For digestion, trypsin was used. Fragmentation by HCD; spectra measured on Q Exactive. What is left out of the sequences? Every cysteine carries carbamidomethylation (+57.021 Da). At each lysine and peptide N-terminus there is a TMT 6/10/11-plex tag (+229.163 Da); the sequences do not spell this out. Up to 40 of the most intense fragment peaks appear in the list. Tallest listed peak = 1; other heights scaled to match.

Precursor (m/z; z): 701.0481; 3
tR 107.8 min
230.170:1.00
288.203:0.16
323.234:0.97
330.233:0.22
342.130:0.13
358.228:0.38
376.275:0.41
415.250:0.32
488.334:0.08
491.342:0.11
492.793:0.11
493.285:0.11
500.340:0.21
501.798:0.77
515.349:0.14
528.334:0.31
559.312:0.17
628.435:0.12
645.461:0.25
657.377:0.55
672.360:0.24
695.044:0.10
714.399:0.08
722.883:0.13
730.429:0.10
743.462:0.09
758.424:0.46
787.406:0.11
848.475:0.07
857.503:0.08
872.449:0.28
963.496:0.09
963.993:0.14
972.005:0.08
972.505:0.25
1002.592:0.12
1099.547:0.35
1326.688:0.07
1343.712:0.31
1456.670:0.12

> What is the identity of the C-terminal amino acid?
K, lysine.

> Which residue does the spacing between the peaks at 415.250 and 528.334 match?
Here the gap is 113.084, a match for leucine or isoleucine (L/I) with its residue mass of 113.084.

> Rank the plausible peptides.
{"QGIETPEDQNDLRK": "near certain"}

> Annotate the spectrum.
cleaved tag	230.170
y3²⁺	323.234
a1	330.233
int PED	342.130
b1	358.228
y1	376.275
b2	415.250
y6-H2O²⁺	492.793
y6-NH3²⁺	493.285
a3	500.340
y6²⁺	501.798
y2-NH3	515.349
b3	528.334
y7²⁺	559.312
y3-NH3	628.435
y3	645.461
b4	657.377
y9²⁺	672.360
prec-H2O³⁺	695.044
y10²⁺	722.883
a5	730.429
y4-NH3	743.462
b5	758.424
y11²⁺	787.406
y5-NH3	857.503
y13²⁺	872.449
y6	1002.592
b8	1099.547
y9-NH3	1326.688
y9	1343.712
b11	1456.670

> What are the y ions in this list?
y1, y3, y6, y7, y9, y10, y11 and y13.